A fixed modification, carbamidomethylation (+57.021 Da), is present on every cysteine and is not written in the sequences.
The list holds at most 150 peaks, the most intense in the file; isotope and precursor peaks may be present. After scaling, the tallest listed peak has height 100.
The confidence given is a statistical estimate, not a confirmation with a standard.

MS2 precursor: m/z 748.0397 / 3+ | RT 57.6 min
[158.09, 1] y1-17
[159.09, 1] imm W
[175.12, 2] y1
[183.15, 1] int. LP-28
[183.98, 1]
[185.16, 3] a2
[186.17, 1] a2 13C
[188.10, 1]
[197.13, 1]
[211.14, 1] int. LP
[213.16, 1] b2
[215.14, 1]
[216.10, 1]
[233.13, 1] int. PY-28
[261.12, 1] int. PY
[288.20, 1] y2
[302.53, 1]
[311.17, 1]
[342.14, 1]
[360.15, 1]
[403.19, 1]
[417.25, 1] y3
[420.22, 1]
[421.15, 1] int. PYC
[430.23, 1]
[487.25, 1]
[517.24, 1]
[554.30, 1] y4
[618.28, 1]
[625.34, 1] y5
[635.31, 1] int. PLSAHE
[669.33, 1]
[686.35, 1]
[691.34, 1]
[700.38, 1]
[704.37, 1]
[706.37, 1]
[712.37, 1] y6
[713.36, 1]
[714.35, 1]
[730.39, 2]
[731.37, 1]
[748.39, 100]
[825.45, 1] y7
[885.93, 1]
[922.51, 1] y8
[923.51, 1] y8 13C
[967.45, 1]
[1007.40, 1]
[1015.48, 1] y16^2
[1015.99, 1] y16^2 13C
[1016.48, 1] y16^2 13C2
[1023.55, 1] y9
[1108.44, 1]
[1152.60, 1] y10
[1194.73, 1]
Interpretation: VLPYCWRDETPLSAHELR
P(correct): 99%
PTMs: only the fixed ones | Precursor error: -1.2 ppm

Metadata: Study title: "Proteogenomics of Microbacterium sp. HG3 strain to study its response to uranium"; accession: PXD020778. Species of origin: Microbacterium sp. Conditions of this sample: strain: HG3. The enzyme used for digestion was trypsin. MS used: Q Exactive HF.